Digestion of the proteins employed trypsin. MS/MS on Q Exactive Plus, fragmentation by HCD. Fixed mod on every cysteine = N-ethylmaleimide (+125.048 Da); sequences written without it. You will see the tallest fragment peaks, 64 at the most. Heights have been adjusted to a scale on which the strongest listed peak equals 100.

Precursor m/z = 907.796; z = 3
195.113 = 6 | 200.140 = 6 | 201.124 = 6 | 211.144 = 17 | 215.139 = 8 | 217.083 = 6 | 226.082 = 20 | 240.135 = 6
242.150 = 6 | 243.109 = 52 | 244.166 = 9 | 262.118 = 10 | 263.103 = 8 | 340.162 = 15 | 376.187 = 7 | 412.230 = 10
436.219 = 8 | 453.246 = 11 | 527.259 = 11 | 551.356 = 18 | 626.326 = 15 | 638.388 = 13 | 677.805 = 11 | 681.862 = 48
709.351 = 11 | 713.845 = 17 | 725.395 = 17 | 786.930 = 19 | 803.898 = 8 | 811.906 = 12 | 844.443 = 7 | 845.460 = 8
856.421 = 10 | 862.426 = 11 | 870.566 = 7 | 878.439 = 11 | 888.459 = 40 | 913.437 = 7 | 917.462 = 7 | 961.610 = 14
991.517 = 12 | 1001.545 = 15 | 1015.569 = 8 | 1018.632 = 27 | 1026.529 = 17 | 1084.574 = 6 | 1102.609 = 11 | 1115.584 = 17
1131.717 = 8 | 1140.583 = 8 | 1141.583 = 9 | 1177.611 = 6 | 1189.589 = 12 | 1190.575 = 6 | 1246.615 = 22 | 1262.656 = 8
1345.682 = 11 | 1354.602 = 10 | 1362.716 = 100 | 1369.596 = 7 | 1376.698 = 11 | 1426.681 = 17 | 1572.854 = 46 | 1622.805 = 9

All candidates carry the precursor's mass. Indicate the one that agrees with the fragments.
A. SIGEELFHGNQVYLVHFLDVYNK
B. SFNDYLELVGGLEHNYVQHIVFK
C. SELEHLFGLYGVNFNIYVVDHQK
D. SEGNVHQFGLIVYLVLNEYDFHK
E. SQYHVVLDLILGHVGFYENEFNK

SELEHLFGLYGVNFNIYVVDHQK, choice C.

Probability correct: 99%
Peak assignments: [(888.459, "y7"), (1246.615, "b11"), (1026.529, "b9"), (1115.584, "y9"), (725.395, "y6"), (626.326, "y5"), (1001.545, "y8"), (1189.589, "b10"), (1345.682, "b12"), (1376.698, "y11"), (709.351, "b6"), (527.259, "y4"), (856.421, "b7"), (412.230, "y3"), (436.219, "y7-NH3++"), (1262.656, "y10"), (803.898, "b14++"), (913.437, "b8"), (917.462, "b16++"), (217.083, "b2")]